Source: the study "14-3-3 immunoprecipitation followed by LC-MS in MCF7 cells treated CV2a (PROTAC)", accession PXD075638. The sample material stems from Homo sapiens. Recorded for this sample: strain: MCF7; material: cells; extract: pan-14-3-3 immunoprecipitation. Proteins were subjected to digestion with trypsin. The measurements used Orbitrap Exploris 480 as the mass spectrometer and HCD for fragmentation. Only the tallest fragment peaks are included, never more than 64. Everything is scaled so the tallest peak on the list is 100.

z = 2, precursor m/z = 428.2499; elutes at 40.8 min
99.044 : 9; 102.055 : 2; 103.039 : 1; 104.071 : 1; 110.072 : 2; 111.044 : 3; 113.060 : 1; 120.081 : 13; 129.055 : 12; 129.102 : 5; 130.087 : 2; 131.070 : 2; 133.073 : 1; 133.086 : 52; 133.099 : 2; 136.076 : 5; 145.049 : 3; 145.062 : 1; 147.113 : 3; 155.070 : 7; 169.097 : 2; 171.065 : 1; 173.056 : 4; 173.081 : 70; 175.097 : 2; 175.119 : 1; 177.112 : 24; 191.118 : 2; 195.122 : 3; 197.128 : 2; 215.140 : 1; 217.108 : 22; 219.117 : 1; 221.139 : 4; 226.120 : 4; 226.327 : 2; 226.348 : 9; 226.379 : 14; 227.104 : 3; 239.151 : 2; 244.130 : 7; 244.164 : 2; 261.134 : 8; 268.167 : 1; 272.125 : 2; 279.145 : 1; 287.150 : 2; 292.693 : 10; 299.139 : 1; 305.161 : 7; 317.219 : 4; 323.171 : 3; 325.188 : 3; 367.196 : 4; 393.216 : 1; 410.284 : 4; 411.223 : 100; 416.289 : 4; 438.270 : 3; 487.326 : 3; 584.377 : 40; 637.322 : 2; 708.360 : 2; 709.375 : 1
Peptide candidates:
#1 N(deam)GVPAVGLK [98%]
Elemental formula: C38H66N10O12
Calculated mass: 854.4862 Da
Precursor error: -1.1 ppm
Matched intensity: 17%
Bonds covered: 6 of 8
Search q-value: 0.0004
Precursor neutral mass: 854.485 Da
Residues the ladder does not order: N1-G2, G7-L8
Assigned peaks:
147.113: y1 +K
317.219: y3 +GL
416.289: y4 +V
487.326: y5 +A
244.164: y5++
584.377: y6 +P
292.693: y6++
173.056: b2 +N(deam)G
272.125: b3 +V
129.102: y1-H2O
130.087: y1-NH3
145.062: a2
244.130: a3